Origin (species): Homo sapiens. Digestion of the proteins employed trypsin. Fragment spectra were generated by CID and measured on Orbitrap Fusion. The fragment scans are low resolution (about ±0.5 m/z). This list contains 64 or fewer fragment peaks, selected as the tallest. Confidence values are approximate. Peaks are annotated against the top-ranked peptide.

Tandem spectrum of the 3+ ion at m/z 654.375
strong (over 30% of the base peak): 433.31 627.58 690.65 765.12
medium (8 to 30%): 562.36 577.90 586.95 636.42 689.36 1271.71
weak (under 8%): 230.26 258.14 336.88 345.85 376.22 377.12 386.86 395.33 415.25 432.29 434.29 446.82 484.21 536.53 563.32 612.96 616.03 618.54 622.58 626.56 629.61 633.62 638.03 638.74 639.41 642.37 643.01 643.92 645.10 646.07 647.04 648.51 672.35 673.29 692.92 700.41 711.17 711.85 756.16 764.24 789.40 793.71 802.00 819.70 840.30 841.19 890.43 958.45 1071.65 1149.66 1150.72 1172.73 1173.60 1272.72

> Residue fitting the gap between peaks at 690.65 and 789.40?
Here the gap is 98.75, a match for valine (V) with its residue mass of 99.07.

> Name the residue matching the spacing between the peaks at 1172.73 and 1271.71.
A difference of 98.98 is observed; it matches valine (V), residue mass 99.07.

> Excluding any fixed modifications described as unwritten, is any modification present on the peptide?
Yes, this peptide carries a TMT 6/10/11-plex tag on the N-terminus and a TMT 6/10/11-plex tag on K14.

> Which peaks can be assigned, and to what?
y1 = 376.22, y2 = 433.31, y3 = 562.36, y4 = 690.65, y5 = 789.40, y5^2 = 395.33, b3 = 618.54, b4 = 689.36, b8 = 1071.65, b8^2 = 536.53, b9 = 1172.73, b9^2 = 586.95, b10 = 1271.71, b10^2 = 636.42, b11^2 = 700.41, b12^2 = 765.12, y2-H2O = 415.25, b9-H2O^2 = 577.90, b10-H2O^2 = 627.58, prec-H2O^3 = 648.51, y2 13C = 434.29, y3 13C = 563.32, b9 13C = 1173.60

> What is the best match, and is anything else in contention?
(tmt)-FLQAPGDLTVQEGK(tmt)
P(correct): 99%

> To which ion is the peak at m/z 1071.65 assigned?
The ion b8 accounts for m/z 1071.65: the first 8 residues (FLQAPGDL), charge 1+.

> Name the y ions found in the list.
y1, y2, y3, y4 and y5.